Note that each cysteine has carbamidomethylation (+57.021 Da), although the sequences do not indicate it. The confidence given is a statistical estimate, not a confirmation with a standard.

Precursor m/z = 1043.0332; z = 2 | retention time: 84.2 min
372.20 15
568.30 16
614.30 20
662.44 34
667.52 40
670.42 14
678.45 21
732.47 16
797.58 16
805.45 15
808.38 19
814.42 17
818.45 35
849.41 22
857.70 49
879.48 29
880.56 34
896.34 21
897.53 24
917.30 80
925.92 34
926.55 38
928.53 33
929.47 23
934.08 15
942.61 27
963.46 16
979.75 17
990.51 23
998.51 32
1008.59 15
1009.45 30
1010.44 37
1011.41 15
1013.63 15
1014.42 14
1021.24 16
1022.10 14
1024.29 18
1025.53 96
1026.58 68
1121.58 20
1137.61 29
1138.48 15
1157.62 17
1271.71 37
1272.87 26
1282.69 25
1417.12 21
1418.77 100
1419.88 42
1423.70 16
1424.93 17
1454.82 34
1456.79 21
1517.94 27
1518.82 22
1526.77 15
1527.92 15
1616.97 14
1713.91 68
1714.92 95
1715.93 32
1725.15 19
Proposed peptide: FSHPVVFNLPEGVTAEVDK
Confidence: 99%
Cleavages seen: 9 of 18; Source protein: Large ribosomal subunit protein uL6 (rplF, Q1D760); Position in protein: 109-127; Taxon: Myxococcus xanthus; Precursor neutral mass: 2084.052 Da; Residues whose order the peaks leave open: F1-S2, L9-E11, G12-V13, T14-K19
Assignments: b3+ (372.20); b5+ (568.30); y6+ (662.44); b6+ (667.52); b7+ (814.42); y8+ (818.45); y16++ (857.70); y17++ (925.92); b8+ (928.53); a9+ (1013.63); b10-NH3+ (1121.58); y11+ (1157.62); y12+ (1271.71); y12+ 13C (1272.87); y13+ (1418.77); y13+ 13C (1419.88); b13+ (1423.70); y14+ (1517.94); y14+ 13C (1518.82); y15+ (1616.97); y16+ (1713.91)

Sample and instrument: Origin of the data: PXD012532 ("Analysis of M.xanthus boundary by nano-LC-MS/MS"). The sample originates from Myxococcus xanthus DK 1622. Experimental condition: strain: DK1622; material: colony cells from interaction zone; medium: CTT agar (1.5%); pairing: wild type with wild type (non-boundary); genotype: wild type. Enzyme used for proteolysis: trypsin. The peptide ions were fragmented by CID; the mass spectrometer was LTQ Orbitrap Velos. The fragment scans are low resolution (about ±0.5 m/z).